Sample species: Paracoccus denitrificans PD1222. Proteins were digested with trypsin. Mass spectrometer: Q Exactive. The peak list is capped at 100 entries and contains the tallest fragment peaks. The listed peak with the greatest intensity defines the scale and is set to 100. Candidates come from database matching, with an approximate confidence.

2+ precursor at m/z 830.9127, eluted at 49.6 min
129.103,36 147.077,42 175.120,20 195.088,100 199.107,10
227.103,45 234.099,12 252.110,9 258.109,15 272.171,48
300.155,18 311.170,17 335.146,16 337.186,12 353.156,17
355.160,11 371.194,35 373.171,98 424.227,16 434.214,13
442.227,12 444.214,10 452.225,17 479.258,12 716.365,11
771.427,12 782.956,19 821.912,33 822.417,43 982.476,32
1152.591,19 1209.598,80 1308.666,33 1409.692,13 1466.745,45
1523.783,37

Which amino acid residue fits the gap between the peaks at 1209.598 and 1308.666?
The residue matching the gap of 99.068 is valine (V), residue mass 99.068.

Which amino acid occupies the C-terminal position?
It is arginine (R).

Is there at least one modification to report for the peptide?
Yes. To report: carbamidomethylation on C9.

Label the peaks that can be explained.
y1 175.120, b2 195.088, b3-H2O 234.099, b3 252.110, b4-H2O 335.146, b4 353.156, b5-H2O 434.214, b5 452.225, p-H2O++ 821.912, p-NH3++ 822.417, y9 982.476, y11 1152.591, y12 1209.598, y13 1308.666, y15 1466.745, y16 1523.783

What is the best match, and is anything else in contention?
HGGTVGGLC(cam)TGAYALAR (0.99)

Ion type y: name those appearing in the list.
y1, y9, y11, y12, y13, y15 and y16.